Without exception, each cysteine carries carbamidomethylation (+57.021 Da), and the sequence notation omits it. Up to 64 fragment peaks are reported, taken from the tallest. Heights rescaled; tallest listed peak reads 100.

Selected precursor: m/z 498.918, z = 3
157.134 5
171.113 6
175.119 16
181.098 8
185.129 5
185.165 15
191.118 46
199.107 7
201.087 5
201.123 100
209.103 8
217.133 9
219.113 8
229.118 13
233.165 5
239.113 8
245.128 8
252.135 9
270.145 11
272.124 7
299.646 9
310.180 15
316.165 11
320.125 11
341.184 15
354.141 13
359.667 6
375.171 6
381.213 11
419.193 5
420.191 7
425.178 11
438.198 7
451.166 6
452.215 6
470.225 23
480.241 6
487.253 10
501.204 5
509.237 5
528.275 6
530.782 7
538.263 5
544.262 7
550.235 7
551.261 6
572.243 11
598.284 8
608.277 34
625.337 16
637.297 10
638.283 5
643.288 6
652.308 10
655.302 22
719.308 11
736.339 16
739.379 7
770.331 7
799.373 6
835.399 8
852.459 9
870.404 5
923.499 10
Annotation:
mz,ion
310.18,y2
381.21,y3
528.28,y4
625.34,y5
739.38,y6
852.46,y7
923.50,y8
530.78,y9++
219.11,b2
572.24,b5
643.29,b6
870.40,b8
191.12,a2
316.17,internal PFA
354.14,internal DTH
425.18,internal DTHA
Potential peptides:
1. AFDTHAINPFAYK: 99%
Cleavages seen: 9 of 12
From protein: Extra-cytoplasmic Solute Receptor (bug, Q1LJB2)
Species: Cupriavidus metallidurans
Order taken from the database: A1-F2, D3-T4, Y12-K13

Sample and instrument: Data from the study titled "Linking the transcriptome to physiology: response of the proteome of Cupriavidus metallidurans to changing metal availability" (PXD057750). organism=Cupriavidus metallidurans CH34. Recorded for this sample: medium: Tris-buffered mineral salt medium with sodium gluconate. Proteins were digested with trypsin. Data were collected with HCD fragmentation on Orbitrap Exploris 480.